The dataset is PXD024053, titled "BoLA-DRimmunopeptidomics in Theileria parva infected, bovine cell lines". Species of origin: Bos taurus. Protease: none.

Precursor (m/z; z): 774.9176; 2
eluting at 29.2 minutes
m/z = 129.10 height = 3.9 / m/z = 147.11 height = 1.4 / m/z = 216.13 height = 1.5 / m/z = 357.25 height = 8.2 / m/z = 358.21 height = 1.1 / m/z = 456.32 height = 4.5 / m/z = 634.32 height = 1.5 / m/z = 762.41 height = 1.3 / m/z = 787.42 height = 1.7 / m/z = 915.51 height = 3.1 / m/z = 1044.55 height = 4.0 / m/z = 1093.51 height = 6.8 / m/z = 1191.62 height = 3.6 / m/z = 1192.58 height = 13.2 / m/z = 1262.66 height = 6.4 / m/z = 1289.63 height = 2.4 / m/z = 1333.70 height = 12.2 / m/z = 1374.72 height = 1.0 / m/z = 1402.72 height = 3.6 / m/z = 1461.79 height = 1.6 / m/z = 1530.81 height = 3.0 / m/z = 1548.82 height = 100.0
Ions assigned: 129.10 y_1-H2O | 147.11 y_1 | 216.13 b_2 | 357.25 y_3 | 358.21 b_4 | 456.32 y_4 | 634.32 b_6 | 762.41 b_7 | 787.42 y_7 | 915.51 y_8 | 1044.55 y_9 | 1093.51 b_10 | 1191.62 y_10 | 1192.58 b_11 | 1262.66 y_11 | 1289.63 b_12 | 1333.70 y_12 | 1374.72 a_13 | 1402.72 b_13 | 1461.79 y_13 | 1548.82 precursor
Best match: SKAAFEKESDVPLK
How sure: secure
Mods: none
Precursor mass error: +0.7 ppm
Bonds covered: 11 of 13
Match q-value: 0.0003
Residues whose order the peaks leave open: E8-D10